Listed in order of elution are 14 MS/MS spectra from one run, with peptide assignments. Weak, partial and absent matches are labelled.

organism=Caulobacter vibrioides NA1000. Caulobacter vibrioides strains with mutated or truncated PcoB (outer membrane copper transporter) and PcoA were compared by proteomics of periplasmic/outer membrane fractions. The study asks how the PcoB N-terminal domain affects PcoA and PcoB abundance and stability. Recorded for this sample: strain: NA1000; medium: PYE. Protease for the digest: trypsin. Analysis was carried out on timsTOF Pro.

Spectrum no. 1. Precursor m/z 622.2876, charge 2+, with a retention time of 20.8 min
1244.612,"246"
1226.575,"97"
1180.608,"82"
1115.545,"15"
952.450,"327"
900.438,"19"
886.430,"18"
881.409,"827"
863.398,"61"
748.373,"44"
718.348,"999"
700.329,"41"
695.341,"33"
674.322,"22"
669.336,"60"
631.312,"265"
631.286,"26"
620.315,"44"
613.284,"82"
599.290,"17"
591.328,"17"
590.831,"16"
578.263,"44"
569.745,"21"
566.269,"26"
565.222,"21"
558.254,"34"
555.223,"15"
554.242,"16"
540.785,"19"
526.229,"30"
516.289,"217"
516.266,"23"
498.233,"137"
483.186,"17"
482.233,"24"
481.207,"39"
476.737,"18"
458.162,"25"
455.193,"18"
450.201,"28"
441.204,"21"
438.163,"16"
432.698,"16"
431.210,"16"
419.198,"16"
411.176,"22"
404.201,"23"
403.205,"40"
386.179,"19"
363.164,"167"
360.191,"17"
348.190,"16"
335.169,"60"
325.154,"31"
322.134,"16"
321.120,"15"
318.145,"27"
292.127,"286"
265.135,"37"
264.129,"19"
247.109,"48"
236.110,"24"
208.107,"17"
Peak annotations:
403.205	y(3)
516.289	y(4)
631.312	y(5)
718.348	y(6)
881.409	y(7)
441.204	y(7)^2
952.450	y(8)
476.737	y(8)^2
558.254	y(9)^2
292.127	b(3)
363.164	b(4)
526.229	b(5)
386.179	y(3)-NH3
700.329	y(6)-H2O
863.398	y(7)-H2O
432.698	y(7)-NH3^2
578.263	y(10)-NH3^2
264.129	a(3)
335.169	a(4)
498.233	a(5)
613.284	prec-H2O^2
455.193	int GYAY
Top candidate: AGYAYSDINNR (prob. 99%)
Modifications: none; Elemental formula: C53H78N16O19; Calculated monoisotopic mass: 1242.5629 Da; Bond coverage: 7 of 10; Source protein: Xaa-pro dipeptidyl-peptidase (CCNA_02237, A0A0H3CBJ5)

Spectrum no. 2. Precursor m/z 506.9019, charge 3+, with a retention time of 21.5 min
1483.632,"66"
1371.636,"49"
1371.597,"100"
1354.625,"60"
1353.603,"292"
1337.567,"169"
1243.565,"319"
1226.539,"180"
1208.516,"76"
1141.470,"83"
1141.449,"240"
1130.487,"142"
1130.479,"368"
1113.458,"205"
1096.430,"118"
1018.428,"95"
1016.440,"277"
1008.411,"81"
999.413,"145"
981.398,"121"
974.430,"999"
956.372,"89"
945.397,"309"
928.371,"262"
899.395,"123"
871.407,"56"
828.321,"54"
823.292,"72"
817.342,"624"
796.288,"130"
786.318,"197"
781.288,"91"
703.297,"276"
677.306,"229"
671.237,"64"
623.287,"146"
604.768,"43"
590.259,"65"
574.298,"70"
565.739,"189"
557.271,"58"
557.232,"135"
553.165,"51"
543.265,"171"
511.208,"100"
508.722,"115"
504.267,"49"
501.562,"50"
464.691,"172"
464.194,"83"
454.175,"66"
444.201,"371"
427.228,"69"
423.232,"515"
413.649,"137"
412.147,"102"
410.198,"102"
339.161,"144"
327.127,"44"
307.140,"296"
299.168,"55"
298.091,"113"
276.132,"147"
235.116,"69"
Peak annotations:
307.140	y(2)
444.201	y(3)
543.265	y(4)
703.297	y(5)
817.342	y(6)
945.397	y(7)
1016.440	y(8)
508.722	y(8)^2
1130.487	y(9)
565.739	y(9)^2
1243.565	y(10)
1371.636	y(11)
276.132	b(2)
574.298	b(5)
928.371	y(7)-NH3
464.691	y(7)-NH3^2
999.413	y(8)-NH3
1113.458	y(9)-NH3
557.232	y(9)-NH3^2
1226.539	y(10)-NH3
557.271	b(5)-NH3
299.168	int INA
427.228	int QINA
511.208	int NC(cam)VH
Top candidate: FQINAQNC(cam)VHC(cam)K (prob. 99%)
Modifications: carbamidomethylation on C8 and carbamidomethylation on C11; Elemental formula: C63H99N21O19S2; Calculated monoisotopic mass: 1517.6868 Da; Bond coverage: 10 of 11; Source protein: Electron transfer flavoprotein-ubiquinone oxidoreductase (fzeA, A0A0H3C7Z9)

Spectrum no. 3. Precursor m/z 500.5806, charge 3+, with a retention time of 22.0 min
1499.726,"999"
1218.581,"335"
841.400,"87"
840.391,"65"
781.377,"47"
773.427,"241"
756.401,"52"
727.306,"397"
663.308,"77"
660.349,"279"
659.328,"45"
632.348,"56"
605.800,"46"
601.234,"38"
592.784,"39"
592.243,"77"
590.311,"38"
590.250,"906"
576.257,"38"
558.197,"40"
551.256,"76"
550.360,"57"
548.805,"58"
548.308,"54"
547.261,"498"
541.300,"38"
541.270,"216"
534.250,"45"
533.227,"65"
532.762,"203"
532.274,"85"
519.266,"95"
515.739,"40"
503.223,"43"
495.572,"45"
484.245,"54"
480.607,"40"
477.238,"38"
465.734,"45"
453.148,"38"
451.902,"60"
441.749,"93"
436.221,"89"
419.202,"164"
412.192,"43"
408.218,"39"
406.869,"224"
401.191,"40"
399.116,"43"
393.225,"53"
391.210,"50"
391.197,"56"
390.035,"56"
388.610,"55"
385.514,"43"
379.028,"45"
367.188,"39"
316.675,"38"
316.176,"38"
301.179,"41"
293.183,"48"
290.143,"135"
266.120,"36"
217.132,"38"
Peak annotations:
290.143	y(2)
533.227	y(4)
590.250	y(5)
727.306	y(6)
840.391	y(7)
477.238	y(8)^2
541.270	y(9)^2
1218.581	y(10)
406.869	y(10)^3
659.328	y(11)^2
419.202	b(4)
547.261	b(5)
660.349	b(6)
773.427	b(7)
605.800	b(11)^2
663.308	b(12)^2
412.192	y(7)-NH3^2
532.274	y(9)-H2O^2
532.762	y(9)-NH3^2
401.191	b(4)-H2O
756.401	b(7)-NH3
519.266	a(5)
632.348	a(6)
1499.726	prec
Top candidate: (pyro)-QAVHQILHGQDDR (prob. 99%)
Modifications: cyclisation to pyroglutamate on the N-terminus; Elemental formula: C63H98N22O21; Calculated monoisotopic mass: 1498.7277 Da; Bond coverage: 10 of 12; Source protein: Phospho-2-dehydro-3-deoxyheptonate aldolase (CCNA_01463, A0A0H3C6M7)

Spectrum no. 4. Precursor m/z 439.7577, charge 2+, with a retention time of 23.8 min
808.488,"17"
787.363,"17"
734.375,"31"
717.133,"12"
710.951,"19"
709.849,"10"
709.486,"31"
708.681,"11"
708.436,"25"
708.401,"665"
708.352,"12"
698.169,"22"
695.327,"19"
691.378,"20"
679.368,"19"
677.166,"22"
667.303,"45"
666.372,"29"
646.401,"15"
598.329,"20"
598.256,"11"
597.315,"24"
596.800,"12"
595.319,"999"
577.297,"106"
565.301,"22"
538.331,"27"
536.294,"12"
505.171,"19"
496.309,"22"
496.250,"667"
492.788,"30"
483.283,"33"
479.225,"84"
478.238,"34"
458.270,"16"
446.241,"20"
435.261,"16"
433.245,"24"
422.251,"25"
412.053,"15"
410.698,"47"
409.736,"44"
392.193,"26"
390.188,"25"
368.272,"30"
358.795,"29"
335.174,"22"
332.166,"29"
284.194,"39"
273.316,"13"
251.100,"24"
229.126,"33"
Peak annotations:
595.319	y(5)
708.401	y(6)
284.194	b(3)
691.378	y(6)-NH3
Top candidate: LGLPPPER (prob. 40%)

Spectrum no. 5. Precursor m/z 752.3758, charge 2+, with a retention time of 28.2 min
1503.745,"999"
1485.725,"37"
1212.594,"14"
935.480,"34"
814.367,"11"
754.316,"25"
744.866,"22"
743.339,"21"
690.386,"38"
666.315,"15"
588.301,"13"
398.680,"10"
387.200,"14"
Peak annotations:
690.386	y(6)
935.480	y(9)
1212.594	y(11)
743.339	b(6)
814.367	b(7)
1503.745	prec
Top candidate: KYNYSSAPFLADK (prob. 90%)
Modifications: none; Elemental formula: C70H102N16O21; Calculated monoisotopic mass: 1502.7405 Da; Bond coverage: 4 of 12; Source protein: ABC transporter substrate-binding protein (CCNA_02716, A0A0H3CCW7)

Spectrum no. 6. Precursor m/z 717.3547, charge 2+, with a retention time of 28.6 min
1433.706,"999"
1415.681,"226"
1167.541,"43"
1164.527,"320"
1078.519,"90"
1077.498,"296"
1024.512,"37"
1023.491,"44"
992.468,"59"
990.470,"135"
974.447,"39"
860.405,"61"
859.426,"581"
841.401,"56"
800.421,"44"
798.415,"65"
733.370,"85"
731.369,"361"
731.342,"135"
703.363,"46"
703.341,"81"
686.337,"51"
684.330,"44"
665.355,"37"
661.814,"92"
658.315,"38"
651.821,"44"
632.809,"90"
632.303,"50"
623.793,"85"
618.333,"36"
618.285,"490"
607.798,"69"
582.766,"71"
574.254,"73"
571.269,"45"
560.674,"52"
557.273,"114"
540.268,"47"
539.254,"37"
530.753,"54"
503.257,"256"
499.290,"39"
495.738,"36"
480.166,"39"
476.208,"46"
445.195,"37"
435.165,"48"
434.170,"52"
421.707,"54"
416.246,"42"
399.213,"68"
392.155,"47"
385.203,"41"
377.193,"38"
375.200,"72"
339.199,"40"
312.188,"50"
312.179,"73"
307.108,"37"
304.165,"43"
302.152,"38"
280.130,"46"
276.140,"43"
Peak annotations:
304.165	y(2)
375.200	y(3)
503.257	y(5)
703.341	y(7)
974.447	y(10)
731.369	b(7)
860.405	b(8)
557.273	y(6)-NH3
651.821	y(13)-H2O^2
421.707	b(8)-H2O^2
1433.706	prec
Top candidate: LSMKAAEEAAGAER (prob. 90%)
Modifications: none; Elemental formula: C58H100N18O22S; Calculated monoisotopic mass: 1432.6980 Da; Bond coverage: 6 of 13; Source protein: ATP-binding protein (CA606_12190, A0A290MZG9)

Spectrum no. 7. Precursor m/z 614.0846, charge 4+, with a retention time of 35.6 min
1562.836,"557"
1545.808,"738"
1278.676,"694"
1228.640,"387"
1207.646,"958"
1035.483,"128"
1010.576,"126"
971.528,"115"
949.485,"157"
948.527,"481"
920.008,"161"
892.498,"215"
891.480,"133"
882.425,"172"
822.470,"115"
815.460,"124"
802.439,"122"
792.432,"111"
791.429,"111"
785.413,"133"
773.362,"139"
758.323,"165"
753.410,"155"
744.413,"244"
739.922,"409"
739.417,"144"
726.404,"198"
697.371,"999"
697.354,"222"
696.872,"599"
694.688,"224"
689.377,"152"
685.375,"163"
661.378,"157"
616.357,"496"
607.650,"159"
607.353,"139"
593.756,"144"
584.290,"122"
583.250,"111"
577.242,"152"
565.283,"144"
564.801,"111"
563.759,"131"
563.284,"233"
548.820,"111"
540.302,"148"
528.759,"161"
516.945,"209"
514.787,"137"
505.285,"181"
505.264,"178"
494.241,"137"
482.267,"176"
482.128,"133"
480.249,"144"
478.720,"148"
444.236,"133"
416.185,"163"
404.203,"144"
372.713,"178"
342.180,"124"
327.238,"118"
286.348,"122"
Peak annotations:
616.357	y(5)
744.413	y(6)
372.713	y(6)^2
891.480	y(7)
948.527	y(8)
482.267	b(4)
540.302	b(10)^2
1207.646	b(11)
1278.676	b(12)
696.872	b(13)^2
753.410	b(14)^2
1562.836	b(15)
726.404	y(6)-H2O
1228.640	y(11)-H2O
1545.808	b(15)-NH3
697.371	b(13)^2+i
Top candidate: DRPISGVRPTQANIGFQQDLLK (prob. 90%)
Modifications: none; Elemental formula: C107H177N33O33; Calculated monoisotopic mass: 2452.3187 Da; Bond coverage: 9 of 21; Source protein: TonB-dependent receptor protein (CCNA_00224, A0A0H3C698)

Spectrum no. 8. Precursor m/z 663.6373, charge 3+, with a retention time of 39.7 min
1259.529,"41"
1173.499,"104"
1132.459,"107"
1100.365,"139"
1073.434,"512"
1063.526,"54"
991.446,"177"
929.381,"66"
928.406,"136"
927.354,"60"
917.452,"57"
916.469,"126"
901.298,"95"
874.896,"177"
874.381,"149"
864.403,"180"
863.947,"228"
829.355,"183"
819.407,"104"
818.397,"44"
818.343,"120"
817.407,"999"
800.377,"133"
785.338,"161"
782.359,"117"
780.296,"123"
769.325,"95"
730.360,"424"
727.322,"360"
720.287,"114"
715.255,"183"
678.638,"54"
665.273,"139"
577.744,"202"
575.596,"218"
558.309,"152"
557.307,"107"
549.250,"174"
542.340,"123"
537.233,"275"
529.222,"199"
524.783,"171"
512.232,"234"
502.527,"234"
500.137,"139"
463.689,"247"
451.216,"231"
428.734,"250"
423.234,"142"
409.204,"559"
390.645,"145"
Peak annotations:
730.360	y(6)
817.407	y(7)
409.204	y(7)^2
916.469	y(8)
1063.526	y(9)
463.689	b(9)^2
1073.434	b(10)
1259.529	b(12)
800.377	y(7)-NH3
577.744	b(11)-H2O^2
Top candidate: HDPGGEADFFVSPETLDR (prob. 60%)

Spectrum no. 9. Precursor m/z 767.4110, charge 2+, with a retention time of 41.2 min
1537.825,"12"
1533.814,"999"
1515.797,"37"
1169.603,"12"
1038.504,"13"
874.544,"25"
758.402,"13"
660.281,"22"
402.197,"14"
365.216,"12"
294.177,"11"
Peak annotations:
294.177	y(2)
365.216	y(3)
874.544	y(8)
402.197	b(4)
660.281	b(6)
1169.603	b(11)
1038.504	b(10)-H2O
758.402	prec-H2O^2
1533.814	prec
Top candidate: KASDEEPLSVLAFK (prob. 90%)
Modifications: none; Elemental formula: C69H112N16O23; Calculated monoisotopic mass: 1532.8086 Da; Bond coverage: 4 of 13; Source protein: Elongation factor G (fusA, B8H414)

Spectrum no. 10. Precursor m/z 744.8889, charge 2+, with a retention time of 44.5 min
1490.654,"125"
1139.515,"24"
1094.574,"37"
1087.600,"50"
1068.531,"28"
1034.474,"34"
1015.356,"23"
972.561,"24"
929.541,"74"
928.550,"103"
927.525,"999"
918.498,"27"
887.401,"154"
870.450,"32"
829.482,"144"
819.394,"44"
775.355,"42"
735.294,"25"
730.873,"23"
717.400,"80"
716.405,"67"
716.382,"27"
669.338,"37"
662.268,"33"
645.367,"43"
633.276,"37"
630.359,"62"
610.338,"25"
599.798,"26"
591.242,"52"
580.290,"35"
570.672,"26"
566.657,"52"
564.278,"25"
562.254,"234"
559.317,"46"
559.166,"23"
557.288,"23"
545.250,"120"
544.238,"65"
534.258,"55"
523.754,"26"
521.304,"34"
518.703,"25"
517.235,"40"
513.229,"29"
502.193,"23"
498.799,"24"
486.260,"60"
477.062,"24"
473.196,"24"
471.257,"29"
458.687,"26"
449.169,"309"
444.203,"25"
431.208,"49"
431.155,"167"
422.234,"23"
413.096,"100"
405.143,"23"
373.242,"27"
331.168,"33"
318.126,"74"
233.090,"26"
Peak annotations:
559.317	y(5)
630.359	y(6)
717.400	y(7)
927.525	y(9)
318.126	b(3)
449.169	b(4)
562.254	b(5)
431.155	b(4)-H2O
544.238	b(5)-H2O
534.258	a(5)
Top candidate: TDTMIPLSAVDAVR (prob. 90%)
Modifications: none; Elemental formula: C63H109N17O22S; Calculated monoisotopic mass: 1487.7654 Da; Bond coverage: 6 of 13; Source protein: Carboxymethylenebutenolidase (CCNA_00510, A0A0H3C5K6)
Looks chimeric with: AADFDAALALANATR, charge 2, m/z 745.88; its peaks: b(6) 591.242, y(6) 645.367, y(7) 716.405, y(8) 829.482

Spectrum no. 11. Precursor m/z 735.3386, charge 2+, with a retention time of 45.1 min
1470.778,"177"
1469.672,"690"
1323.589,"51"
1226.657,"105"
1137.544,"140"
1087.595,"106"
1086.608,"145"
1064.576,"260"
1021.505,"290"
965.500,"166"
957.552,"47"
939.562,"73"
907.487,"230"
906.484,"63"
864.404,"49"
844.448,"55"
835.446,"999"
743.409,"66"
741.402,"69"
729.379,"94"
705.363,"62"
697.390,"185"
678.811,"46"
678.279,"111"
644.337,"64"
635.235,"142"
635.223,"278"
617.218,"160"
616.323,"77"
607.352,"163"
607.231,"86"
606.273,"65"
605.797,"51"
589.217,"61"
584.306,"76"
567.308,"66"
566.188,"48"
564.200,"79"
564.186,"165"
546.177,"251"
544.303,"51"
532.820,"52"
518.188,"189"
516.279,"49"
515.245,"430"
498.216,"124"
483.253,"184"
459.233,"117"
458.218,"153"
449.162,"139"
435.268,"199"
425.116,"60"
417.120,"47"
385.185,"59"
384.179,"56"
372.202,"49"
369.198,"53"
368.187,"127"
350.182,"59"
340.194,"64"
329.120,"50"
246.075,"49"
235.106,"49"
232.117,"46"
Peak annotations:
435.268	y(3)
607.352	y(5)
835.446	y(7)
906.484	y(8)
1021.505	y(9)
449.162	b(4)
564.200	b(5)
635.235	b(6)
546.177	b(5)-H2O
617.218	b(6)-H2O
607.231	a(6)
1469.672	prec
417.120	int GEDD
Top candidate: FGEDDAPMTAFIR (prob. 90%)
Modifications: none; Elemental formula: C65H96N16O21S; Calculated monoisotopic mass: 1468.6657 Da; Bond coverage: 5 of 12; Source protein: 30S ribosomal protein S1 (CCNA_03702, A0A0H3CCW5)

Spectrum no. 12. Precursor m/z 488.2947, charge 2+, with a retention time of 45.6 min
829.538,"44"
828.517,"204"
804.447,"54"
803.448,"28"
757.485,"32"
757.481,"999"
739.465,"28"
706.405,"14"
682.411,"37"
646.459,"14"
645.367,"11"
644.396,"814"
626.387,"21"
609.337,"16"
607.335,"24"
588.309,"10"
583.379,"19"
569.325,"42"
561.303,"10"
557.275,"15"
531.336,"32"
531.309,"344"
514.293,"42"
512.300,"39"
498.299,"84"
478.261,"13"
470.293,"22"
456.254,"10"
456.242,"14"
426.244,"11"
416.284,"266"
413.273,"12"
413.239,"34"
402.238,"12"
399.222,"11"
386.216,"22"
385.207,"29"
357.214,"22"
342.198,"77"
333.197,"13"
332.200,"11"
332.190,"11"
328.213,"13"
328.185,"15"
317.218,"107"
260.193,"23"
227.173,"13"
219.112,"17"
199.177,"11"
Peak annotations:
531.309	y(4)
644.396	y(5)
757.481	y(6)
219.112	b(2)
332.200	b(3)
645.367	b(6)
626.387	y(5)-H2O
739.465	y(6)-H2O
Top candidate: AFLLEARR (prob. 50%)

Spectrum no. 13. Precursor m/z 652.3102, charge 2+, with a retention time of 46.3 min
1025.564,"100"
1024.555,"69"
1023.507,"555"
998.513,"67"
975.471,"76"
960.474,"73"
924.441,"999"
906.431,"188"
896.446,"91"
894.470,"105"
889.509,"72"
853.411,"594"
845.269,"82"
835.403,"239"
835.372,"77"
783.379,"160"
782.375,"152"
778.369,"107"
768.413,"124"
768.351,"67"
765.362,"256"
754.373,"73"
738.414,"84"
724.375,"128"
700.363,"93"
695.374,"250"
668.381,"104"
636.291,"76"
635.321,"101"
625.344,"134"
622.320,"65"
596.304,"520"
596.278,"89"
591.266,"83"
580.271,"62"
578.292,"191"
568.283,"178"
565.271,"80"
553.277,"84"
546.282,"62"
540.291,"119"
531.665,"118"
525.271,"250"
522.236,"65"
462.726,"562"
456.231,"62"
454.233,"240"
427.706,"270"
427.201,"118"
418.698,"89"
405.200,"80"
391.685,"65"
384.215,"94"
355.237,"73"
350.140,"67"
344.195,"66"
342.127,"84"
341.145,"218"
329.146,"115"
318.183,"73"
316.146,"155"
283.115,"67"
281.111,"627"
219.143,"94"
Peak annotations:
281.111	y(2)
975.471	y(9)
329.146	b(4)
782.375	b(8)
853.411	b(9)
924.441	b(10)
1023.507	b(11)
835.403	b(9)-H2O
906.431	b(10)-H2O
754.373	a(8)
896.446	a(10)
318.183	int AVF
341.145	int PDQ
454.233	int PDQL
596.304	int PDQLAA
Top candidate: EGAAPDQLAAVFD (prob. 90%)
Modifications: none; Elemental formula: C57H86N14O21; Calculated monoisotopic mass: 1302.6092 Da; Bond coverage: 5 of 12; Source protein: Conserved hypothetical membrane protein (CCNA_00605, A0A0H3C669)

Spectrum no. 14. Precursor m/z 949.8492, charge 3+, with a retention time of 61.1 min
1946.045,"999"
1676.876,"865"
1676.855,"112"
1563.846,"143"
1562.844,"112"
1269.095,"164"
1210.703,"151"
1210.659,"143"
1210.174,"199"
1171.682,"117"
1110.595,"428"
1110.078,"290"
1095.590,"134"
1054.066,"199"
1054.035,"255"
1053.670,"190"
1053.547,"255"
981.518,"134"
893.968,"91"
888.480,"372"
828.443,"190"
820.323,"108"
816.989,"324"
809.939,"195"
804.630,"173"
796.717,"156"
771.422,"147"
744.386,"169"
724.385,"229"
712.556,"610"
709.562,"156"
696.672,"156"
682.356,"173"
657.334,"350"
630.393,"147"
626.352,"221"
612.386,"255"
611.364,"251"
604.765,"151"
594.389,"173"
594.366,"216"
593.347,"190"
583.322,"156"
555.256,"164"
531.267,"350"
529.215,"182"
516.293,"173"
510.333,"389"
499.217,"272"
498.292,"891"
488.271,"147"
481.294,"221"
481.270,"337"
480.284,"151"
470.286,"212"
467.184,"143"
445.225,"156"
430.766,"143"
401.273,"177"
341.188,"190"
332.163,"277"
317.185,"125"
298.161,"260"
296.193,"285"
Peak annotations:
682.356	y(6)
981.518	y(9)
1562.844	y(15)
1676.876	y(16)
888.480	y(17)^2
1946.045	y(19)
1053.547	y(20)^2
1110.078	y(21)^2
516.293	b(5)
1171.682	b(11)
724.385	y(14)-H2O^2
498.292	b(5)-H2O
1563.846	y(15)+i
Top candidate: TTLISIIC(cam)GIVNPSQGVILADGHDVVR (prob. 90%)
Modifications: carbamidomethylation on C8; Elemental formula: C124H211N35O39S; Calculated monoisotopic mass: 2846.5324 Da; Bond coverage: 9 of 26; Source protein: ABC transporter ATP-binding protein (CCNA_03483, A0A0H3CCD9)